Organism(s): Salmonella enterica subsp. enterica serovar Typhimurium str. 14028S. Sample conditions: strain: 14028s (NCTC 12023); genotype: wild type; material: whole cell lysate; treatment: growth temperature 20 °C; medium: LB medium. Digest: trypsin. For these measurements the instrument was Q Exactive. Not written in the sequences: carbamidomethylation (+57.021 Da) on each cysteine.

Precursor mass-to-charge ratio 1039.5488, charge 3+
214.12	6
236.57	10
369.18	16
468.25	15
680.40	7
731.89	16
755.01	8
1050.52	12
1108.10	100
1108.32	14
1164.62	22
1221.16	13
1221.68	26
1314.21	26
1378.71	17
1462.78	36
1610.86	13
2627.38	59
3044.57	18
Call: AAAFEGELIPASQIDRLATLPTYEEAIAR, probability 0.60
Observed mass: 3115.625 Da
What each peak is: b3 (214.12), y20 2+ (1108.10), y21 2+ (1164.62), y22 2+ (1221.16), y24 2+ (1314.21), y25 2+ (1378.71), y24 (2627.38)